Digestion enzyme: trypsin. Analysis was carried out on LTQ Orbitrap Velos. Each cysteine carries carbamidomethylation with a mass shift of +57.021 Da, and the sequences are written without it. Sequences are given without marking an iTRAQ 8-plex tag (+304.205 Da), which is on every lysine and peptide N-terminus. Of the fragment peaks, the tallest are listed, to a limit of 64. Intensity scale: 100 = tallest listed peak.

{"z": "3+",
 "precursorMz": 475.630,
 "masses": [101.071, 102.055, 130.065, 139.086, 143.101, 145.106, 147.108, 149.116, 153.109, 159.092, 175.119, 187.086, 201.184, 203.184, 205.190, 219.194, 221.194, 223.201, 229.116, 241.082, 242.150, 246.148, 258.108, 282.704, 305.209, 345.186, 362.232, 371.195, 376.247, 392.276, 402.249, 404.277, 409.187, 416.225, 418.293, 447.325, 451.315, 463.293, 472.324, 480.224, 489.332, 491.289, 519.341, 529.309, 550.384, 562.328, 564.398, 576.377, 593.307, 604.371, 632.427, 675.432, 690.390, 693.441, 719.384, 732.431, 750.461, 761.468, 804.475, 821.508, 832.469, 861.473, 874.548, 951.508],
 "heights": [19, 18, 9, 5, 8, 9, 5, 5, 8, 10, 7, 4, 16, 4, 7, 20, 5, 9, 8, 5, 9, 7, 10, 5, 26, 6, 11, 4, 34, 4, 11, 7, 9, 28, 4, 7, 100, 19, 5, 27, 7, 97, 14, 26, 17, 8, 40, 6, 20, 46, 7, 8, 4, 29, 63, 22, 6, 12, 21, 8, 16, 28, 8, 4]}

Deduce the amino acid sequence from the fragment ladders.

For the precursor at m/z 475.630 in charge state 3+, the neutral mass is 1423.868 Da.

Reading from the C-terminal end, the y series starts at water plus a proton (19.018):
y1 451.315: +432.297 = K(+304.21)
y2 564.398: +113.083 = L/I
y3 693.441: +129.043 = tentatively E
y4 750.461: +57.020 = G
Last y ion to whole peptide (MH+): 674.41 = an unread stretch

Reading the b ions from the N-terminus, with a proton (1.007) as the start:
b1 376.247: +375.240 = A with the terminal +304.21
b2 562.328: +186.081 = W
b4 732.431: +170.103 = a gap that fits A + V, or G + L/I (order open)
b5 861.473: +129.042 = tentatively E
MH+ - H2O - last b ion: 545.39 = a gap that fits K(+304.21) + L/I (order open)

Joining the ladders at b 562.328 and y 750.461: 113.09 = L/I

From these steps alone: AWLG[129.042 Da]LK. Leu and Ile weigh the same, so both are written L.

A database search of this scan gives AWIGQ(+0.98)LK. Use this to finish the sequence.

Q(+0.98) weighs 129.043, for the gap of 129.042.
Whole peptide: calculated 1423.865 Da, measured 1423.868.

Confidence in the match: 99%
Peaks accounted for:
- imm W, 159.092
- y2++, 282.704
- tag ion, 305.209
- b1, 376.247
- y1, 451.315
- b2, 562.328
- y2, 564.398
- y3-H2O, 675.432
- y3, 693.441
- b4, 732.431
- y4, 750.461
- b5, 861.473